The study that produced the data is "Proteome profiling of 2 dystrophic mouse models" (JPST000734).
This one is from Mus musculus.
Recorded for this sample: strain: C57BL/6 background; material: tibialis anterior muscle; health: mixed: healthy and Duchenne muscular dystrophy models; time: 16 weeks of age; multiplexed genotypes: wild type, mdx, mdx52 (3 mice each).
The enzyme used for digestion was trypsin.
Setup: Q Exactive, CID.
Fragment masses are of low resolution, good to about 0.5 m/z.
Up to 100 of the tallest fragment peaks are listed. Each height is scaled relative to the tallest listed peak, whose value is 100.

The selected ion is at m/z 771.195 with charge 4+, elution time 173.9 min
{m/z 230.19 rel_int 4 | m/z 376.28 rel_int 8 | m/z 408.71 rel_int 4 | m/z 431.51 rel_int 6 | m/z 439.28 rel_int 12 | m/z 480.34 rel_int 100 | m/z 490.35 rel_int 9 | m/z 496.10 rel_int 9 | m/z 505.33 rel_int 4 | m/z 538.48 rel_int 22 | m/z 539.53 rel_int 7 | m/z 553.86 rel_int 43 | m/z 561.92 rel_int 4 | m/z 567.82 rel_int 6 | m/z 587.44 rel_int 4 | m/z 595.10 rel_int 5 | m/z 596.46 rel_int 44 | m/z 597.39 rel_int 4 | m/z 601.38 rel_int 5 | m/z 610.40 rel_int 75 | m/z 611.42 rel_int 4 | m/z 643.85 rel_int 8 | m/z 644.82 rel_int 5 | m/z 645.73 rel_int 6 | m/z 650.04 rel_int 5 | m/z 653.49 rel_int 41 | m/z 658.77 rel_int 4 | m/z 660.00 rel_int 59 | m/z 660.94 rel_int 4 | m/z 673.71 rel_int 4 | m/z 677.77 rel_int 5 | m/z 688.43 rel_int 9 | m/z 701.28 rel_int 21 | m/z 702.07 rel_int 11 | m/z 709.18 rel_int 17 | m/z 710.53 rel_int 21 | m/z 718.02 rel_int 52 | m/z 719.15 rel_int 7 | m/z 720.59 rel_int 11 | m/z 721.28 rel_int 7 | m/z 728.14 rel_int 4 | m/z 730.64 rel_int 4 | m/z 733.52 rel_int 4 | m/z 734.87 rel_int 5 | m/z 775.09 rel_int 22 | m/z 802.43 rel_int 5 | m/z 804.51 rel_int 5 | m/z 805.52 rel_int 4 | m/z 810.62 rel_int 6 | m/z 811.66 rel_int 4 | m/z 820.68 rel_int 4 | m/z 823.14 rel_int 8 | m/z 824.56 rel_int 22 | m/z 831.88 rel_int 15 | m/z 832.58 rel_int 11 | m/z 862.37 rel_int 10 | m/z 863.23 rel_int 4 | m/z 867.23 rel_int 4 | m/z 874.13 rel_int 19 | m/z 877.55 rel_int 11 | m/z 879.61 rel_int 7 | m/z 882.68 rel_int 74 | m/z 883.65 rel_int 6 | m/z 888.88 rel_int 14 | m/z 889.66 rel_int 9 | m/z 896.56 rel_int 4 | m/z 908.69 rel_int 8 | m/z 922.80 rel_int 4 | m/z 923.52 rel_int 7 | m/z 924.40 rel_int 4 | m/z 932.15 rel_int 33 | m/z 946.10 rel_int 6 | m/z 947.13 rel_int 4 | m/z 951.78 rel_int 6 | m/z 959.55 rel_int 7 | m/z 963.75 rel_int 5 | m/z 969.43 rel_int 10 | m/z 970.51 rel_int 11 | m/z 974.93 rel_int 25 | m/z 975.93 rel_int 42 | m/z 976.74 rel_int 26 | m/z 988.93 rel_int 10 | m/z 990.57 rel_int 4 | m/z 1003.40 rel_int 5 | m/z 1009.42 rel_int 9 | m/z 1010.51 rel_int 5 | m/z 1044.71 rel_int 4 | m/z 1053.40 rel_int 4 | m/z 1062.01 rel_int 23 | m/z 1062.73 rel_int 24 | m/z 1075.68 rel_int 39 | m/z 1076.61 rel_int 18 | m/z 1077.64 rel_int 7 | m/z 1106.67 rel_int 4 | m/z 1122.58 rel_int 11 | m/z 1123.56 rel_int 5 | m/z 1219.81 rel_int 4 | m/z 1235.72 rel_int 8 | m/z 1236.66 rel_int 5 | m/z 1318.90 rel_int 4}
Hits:
1. (tmt)-EK(tmt)GADFLVTEVENGGSLGSK(tmt)K(tmt): 99%
Mods: a TMT 6/10/11-plex tag on the N-terminus, a TMT 6/10/11-plex tag on K2, a TMT 6/10/11-plex tag on K20 and a TMT 6/10/11-plex tag on K21 | Theoretical neutral mass: 3080.7529 Da | Bond coverage: 15 of 20 | Organism: Mus musculus
Assigned peaks: 480.34 = b5++ | 610.40 = b7++ | 882.68 = y13++ | 660.00 = b8++ | 718.02 = y10++ | 596.46 = y8++ | 553.86 = b6++ | 653.49 = y9++ or y15-H2O+++ | 932.15 = y14++ | 974.93 = b14++ | 1062.01 = y16++ | 824.56 = b11++ | 775.09 = b10++ | 710.53 = b9++ | 831.88 = y12++ | 888.88 = b12++ | 439.28 = y4++ | 877.55 = y4 | 1122.58 = b18-H2O++ | 988.93 = y15++ | 496.10 = y5++ | 688.43 = a2 | 823.14 = y12-H2O++ | 376.28 = y1 | 959.55 = b5 | 946.10 = b13++ | 990.57 = y5 | 1219.81 = b7 | 733.52 = y2 | 1106.67 = b6 | 1318.90 = b8 | 820.68 = y3